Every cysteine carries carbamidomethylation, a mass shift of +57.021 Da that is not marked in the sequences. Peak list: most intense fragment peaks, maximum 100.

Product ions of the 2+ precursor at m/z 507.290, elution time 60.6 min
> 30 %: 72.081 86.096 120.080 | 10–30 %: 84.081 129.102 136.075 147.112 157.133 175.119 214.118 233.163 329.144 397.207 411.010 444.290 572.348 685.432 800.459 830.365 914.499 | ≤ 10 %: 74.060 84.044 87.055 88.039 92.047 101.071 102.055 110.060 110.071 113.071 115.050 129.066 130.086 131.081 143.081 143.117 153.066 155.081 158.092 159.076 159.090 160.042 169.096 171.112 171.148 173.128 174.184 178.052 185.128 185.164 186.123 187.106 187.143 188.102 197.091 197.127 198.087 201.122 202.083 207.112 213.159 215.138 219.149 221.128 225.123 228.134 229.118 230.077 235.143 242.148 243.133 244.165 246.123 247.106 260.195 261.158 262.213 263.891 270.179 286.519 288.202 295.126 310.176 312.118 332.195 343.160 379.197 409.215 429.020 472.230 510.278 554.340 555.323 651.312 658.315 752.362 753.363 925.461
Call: VNDLQGVLR (prob. 0.99)
Modified residues: none
Calculated monoisotopic mass: 1012.5665 Da
Matched intensity: 48%
Bond coverage: 7 of 8
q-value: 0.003
Order not fixed by the main ion series: G6-V7
Labelled peaks: 72.081 [imm V], 84.044 [imm Q-NH3], 86.096 [imm L/I], 87.055 [imm N], 88.039 [imm D], 101.071 [imm Q], 158.092 [y1-NH3], 175.119 [y1], 185.164 [int. VL-CO], 186.123 [a2], 197.091 [b2-NH3], 201.122 [int. DL-CO], 202.083 [int. ND-CO], 213.159 [int. VL], 214.118 [b2], 229.118 [int. DL], 230.077 [int. ND], 242.148 [int. LQ], 270.179 [int. GVL], 288.202 [y2], 312.118 [b3-NH3], 329.144 [b3], 343.160 [int. NDL], 444.290 [y4], 555.323 [y5-NH3], 572.348 [y5], 685.432 [y6], 800.459 [y7], 914.499 [y8]

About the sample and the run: Sample conditions: organism: bacterioplankton community (unclassified bacteria); material: seawater, 0.2-3 µm filter fraction (free-living bacteria); setting: coastal North Sea, 1 m depth, spring phytoplankton bloom; time: sampling day 7; time of day: 9 pm (late); fraction: gel slice 19. Enzymatic digestion was performed using trypsin. Fragmentation was carried out by HCD, with Q Exactive as the instrument.